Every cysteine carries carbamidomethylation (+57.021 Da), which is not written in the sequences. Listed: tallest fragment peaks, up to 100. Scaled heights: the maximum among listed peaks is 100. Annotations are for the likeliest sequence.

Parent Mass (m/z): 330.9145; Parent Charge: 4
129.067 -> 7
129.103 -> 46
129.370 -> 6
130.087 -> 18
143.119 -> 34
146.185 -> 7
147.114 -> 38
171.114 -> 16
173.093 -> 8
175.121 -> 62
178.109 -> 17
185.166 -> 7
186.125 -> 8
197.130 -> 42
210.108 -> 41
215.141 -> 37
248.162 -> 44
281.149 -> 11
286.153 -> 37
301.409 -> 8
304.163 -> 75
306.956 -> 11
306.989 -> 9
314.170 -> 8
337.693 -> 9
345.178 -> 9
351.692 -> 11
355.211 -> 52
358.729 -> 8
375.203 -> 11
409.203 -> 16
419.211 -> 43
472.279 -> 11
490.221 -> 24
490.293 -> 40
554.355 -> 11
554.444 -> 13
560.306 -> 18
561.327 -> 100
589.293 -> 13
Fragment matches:
- 129.067: b2
- 175.121: y1
- 286.153: y2-H2O
- 304.163: y2
- 351.692: b7++
- 375.203: y3
- 409.203: b8++
- 490.221: b5
- 589.293: b6
Peptide candidates:
  GASHHVLDEAER (99%)
Modified residues: none
Calculated monoisotopic mass: 1319.6218 Da
Precursor mass error: +5.3 ppm
Explained intensity: 26%
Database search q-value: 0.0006
Protein's organism: Arabidopsis thaliana
Observed mass: 1319.629 Da
Order taken from the database: G1-A2, S3-H5

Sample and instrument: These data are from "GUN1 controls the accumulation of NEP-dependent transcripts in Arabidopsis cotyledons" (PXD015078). Species: Arabidopsis thaliana. Sample conditions: strain: Col-0; genotype: wild type; material: seedlings (cotyledons); treatment: lincomycin; time: 6 days after sowing; extract: soluble protein fraction. The digestion used trypsin. Instrument = Q Exactive.